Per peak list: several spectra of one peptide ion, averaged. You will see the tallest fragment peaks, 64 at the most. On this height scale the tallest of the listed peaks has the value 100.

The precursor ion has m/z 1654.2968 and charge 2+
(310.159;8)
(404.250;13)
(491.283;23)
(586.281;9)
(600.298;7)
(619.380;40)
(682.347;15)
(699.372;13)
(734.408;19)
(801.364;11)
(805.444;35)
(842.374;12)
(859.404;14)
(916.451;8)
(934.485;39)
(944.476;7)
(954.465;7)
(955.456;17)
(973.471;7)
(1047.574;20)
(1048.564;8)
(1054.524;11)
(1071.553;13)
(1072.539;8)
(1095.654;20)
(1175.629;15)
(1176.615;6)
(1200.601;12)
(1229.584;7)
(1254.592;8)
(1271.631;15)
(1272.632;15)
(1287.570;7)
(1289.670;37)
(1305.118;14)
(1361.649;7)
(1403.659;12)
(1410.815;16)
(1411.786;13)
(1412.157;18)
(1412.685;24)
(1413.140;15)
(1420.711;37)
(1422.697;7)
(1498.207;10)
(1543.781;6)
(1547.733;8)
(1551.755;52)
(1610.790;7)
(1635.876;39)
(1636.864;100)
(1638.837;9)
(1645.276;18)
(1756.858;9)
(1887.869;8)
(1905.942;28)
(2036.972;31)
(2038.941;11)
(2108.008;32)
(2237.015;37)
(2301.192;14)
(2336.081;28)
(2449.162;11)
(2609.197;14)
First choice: VNVGDTLC[+57.0215]IVEAMK[+226.0776]MMNQIEADKSGTVK [firm, 99%]
Formula: C138H235N37O46S5
Calculated monoisotopic mass: 3306.5790 Da
Explained intensity: 71%
Protein: Biotin carboxyl carrier protein of acetyl-CoA carboxylase (accB, P0ABD8)
Taxon: Escherichia coli
Peak identities: 1551.755 y14, 619.380 y6, 934.485 y9, 1420.711 y13, 1289.670 y12, 2237.015 y18, 805.444 y8, 2108.008 y17, 2036.972 y16, 1905.942 y15, 2336.081 y19, 491.283 y5, 1047.574 y10, 734.408 y7, 1412.157 y23++, 1645.276 precursor-H2O++, 955.456 b9-NH3, 1175.629 y11, 682.347 b7-NH3, 1272.632 y12-NH3, 1271.631 b12, 859.404 b8, 1305.118 y21++, 2609.197 y21, 699.372 b7, 404.250 y4, 1071.553 b10, 1403.659 y13-NH3, 1200.601 b11, 842.374 b8-NH3, 1054.524 y17++, 2449.162 y20, 1498.207 y25++, 586.281 b6, 1756.858 b14, 1547.733 y26++, 916.451 y9-H2O, 1887.869 b15, 1048.564 y10 isotope, 1254.592 b12-NH3, 1072.539 b10 isotope, 1361.649 y22++, 954.465 b9-H2O, 1287.570 b21++, 1176.615 y11 isotope

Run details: The origin of the sample is Escherichia coli. Fragmentation method: HCD.